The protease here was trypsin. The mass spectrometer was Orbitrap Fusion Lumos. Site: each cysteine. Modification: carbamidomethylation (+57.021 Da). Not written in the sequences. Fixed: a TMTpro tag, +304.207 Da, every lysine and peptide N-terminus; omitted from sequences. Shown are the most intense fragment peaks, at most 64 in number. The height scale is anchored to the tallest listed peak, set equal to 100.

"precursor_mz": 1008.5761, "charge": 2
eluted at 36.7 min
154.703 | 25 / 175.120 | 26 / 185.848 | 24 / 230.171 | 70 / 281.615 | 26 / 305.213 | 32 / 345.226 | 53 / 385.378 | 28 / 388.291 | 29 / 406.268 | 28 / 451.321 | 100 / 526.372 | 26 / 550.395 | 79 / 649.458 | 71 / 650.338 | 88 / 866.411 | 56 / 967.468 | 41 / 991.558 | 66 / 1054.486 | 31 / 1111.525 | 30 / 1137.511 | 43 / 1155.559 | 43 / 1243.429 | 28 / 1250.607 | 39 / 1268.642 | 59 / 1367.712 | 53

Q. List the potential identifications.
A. TEDSETSTLVVVK, probability 0.99

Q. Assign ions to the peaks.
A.
* 406.27 = b1+
* 451.32 = y1+
* 550.40 = y2+
* 649.46 = y3+
* 650.34 = b3+
* 866.41 = b5+
* 967.47 = b6+
* 1054.49 = b7+
* 1137.51 = b8-H2O+
* 1155.56 = b8+
* 1250.61 = b9-H2O+
* 1268.64 = b9+
* 1367.71 = b10+

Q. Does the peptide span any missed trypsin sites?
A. It has none.

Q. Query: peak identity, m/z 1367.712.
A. m/z 1367.712 corresponds to b10+, i.e. the first 10 residues (TEDSETSTLV), charge 1+.

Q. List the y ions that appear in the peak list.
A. y1, y2 and y3.

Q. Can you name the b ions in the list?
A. b1, b3, b5, b6, b7, b8, b9 and b10.